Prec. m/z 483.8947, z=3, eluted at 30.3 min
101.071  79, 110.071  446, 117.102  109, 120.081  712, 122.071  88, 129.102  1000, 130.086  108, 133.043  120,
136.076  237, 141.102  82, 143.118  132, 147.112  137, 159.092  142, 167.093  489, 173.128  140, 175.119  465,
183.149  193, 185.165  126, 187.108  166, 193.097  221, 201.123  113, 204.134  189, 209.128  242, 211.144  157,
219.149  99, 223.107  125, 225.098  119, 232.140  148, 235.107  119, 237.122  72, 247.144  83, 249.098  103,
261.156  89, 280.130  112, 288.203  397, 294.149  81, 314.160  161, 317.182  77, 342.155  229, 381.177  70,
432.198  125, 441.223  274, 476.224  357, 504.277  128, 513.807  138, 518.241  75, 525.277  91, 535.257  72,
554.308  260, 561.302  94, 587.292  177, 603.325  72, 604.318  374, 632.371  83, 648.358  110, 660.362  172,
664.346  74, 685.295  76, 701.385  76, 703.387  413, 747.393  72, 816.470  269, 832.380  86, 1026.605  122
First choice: H(cam)FVIFC(cam)AHSM(ox)K (45%) or (cam)-HFVIFC(cam)AHSM(ox)K (25%)
These differ only in where the modification sits.
Peak identities, assuming the first:
101.071  79 <?>, 110.071  446 <immonium H>, 117.102  109 <?>, 120.081  712 <immonium F>, 122.071  88 <?>, 129.102  1000 <y1-18>, 130.086  108 <y1-17>, 133.043  120 <immonium C(cam)>,
136.076  237 <?>, 141.102  82 <?>, 143.118  132 <?>, 147.112  137 <y1>, 159.092  142 <?>, 167.093  489 <a1>, 173.128  140 <?>, 175.119  465 <?>,
183.149  193 <?>, 185.165  126 <?>, 187.108  166 <?>, 193.097  221 <?>, 201.123  113 <?>, 204.134  189 <?>, 209.128  242 <?>, 211.144  157 <?>,
219.149  99 <?>, 223.107  125 <?>, 225.098  119 <?>, 232.140  148 <?>, 235.107  119 <?>, 237.122  72 <?>, 247.144  83 <?>, 249.098  103 <?>,
261.156  89 <?>, 280.130  112 <?>, 288.203  397 <?>, 294.149  81 <y2>, 314.160  161 <a2>, 317.182  77 <y3-64>, 342.155  229 <b2>, 381.177  70 <y3>,
432.198  125 <?>, 441.223  274 <b3>, 476.224  357 <?>, 504.277  128 <?>, 513.807  138 <?>, 518.241  75 <y4>, 525.277  91 <y5-64>, 535.257  72 <b8^2>,
554.308  260 <b4>, 561.302  94 <?>, 587.292  177 <?>, 603.325  72 <?>, 604.318  374 <?>, 632.371  83 <?>, 648.358  110 <?>, 660.362  172 <?>,
664.346  74 <?>, 685.295  76 <?>, 701.385  76 <b5>, 703.387  413 <?>, 747.393  72 <?>, 816.470  269 <?>, 832.380  86 <y7-64>, 1026.605  122 <?>

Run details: The sample material stems from Equus caballus. Sample details: material: embryo (conceptus). Digestion was done with trypsin. Tandem mass spectra were obtained on Q Exactive HF by means of HCD fragmentation.